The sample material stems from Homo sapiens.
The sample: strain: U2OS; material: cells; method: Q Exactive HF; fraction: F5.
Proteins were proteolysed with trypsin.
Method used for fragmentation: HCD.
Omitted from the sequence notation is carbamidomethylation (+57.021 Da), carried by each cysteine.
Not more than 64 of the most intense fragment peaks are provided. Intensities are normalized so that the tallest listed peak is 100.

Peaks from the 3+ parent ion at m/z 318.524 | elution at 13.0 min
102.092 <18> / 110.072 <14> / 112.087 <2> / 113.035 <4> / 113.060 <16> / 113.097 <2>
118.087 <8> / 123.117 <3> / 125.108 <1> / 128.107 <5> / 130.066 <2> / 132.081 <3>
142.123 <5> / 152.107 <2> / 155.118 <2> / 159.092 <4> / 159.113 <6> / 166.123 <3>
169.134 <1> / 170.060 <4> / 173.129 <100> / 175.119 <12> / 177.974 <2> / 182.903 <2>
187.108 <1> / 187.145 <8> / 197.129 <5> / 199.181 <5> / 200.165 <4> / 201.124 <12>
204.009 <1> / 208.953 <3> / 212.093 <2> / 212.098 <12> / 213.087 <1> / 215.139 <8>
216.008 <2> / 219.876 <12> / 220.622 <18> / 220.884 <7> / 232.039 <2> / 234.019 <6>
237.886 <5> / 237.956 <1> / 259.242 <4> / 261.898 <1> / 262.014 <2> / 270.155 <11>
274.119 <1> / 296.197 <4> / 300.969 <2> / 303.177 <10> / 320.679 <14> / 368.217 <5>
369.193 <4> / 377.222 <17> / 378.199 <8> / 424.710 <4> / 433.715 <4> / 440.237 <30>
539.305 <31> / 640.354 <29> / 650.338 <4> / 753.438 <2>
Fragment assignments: y1 at 175.119 | y2 at 303.177 | y3 at 440.237 | y3²⁺ at 220.622 | y4 at 539.305 | y4²⁺ at 270.155 | y5 at 640.354 | y5²⁺ at 320.679 | y6 at 753.438 | y6²⁺ at 377.222 | b2 at 201.124 | y6-H2O²⁺ at 368.217 | b3-H2O at 296.197 | a2 at 173.129 | internal LT-CO at 187.145 | internal LT-H2O at 197.129 | internal LT at 215.139 | Imm-H at 110.072 | Imm-R-NH3 at 112.087
Top hit: SLLTVHQR [confident]
Intensity explained: 64% | Bonds covered: 6 of 7 | Measured neutral mass: 952.550 Da